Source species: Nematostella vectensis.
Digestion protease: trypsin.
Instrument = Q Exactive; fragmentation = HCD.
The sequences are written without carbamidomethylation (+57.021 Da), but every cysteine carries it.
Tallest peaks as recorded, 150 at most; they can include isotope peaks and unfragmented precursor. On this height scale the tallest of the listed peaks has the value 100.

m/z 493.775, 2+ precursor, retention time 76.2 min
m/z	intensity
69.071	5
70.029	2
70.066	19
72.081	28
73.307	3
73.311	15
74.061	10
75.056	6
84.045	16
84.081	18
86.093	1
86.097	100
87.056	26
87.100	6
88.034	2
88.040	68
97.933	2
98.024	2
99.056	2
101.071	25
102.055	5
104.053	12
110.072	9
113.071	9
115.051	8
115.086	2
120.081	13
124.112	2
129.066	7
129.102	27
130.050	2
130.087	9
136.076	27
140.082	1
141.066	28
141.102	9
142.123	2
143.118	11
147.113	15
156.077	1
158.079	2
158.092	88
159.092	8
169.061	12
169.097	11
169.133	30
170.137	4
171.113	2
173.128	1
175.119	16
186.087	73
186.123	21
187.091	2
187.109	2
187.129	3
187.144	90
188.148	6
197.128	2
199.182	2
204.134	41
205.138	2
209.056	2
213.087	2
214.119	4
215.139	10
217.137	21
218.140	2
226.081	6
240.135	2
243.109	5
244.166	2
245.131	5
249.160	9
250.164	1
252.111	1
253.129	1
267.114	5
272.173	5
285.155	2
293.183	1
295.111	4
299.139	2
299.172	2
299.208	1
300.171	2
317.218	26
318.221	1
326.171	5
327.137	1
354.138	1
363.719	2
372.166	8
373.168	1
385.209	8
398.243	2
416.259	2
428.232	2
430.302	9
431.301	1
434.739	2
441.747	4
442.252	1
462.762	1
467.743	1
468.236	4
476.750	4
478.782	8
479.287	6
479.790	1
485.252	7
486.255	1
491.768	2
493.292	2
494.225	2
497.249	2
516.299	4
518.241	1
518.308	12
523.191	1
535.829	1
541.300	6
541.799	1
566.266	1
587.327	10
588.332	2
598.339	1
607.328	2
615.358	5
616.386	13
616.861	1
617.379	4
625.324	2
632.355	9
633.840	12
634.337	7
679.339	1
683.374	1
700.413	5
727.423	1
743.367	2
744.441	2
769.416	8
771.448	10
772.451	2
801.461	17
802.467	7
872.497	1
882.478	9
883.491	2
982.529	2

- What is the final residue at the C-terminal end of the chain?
  Lysine, written K.

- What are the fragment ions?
  84.05 [immonium Q-NH3], 84.08 [immonium K-NH3], 86.10 [immonium L/I], 87.06 [a1], 87.10 [immonium L/I iso1], 101.07 [immonium Q], 129.10 [y1-H2O], 130.09 [y1-NH3], 147.11 [y1], 158.09 [a2], 159.09 [immonium W], 169.06 [b2-NH3], 186.09 [b2], 186.12 [y2-H2O], 187.09 [b2 iso1], 187.11 [y2-NH3], 204.13 [y2], 205.14 [y2 iso1], 226.08 [b3-NH3], 243.11 [b3], 299.21 [y3-H2O], 317.22 [y3], 318.22 [y3 iso1], 354.14 [b4-NH3], 372.17 [internal GQW], 373.17 [internal GQW iso1], 428.23 [internal QWL], 430.30 [y4], 431.30 [y4 iso1], 485.25 [internal GQWL], 486.26 [internal GQWL iso1], 616.39 [y5], 744.44 [y6], 801.46 [y7], 802.47 [y7 iso1], 872.50 [y8]

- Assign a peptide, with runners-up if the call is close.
  NAGQWLLGK (0.99)

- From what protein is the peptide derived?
  Fumarylacetoacetase-like C-terminal domain-containing protein (NEMVEDRAFT_v1g245160, A7SGM7), residues 173 to 181.

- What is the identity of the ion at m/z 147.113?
  Peak at m/z 147.113, assigned y1: the last residue (K), charge 1+.

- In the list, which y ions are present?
  y1, y2, y3, y4, y5, y6, y7 and y8.

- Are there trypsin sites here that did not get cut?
  The peptide contains none.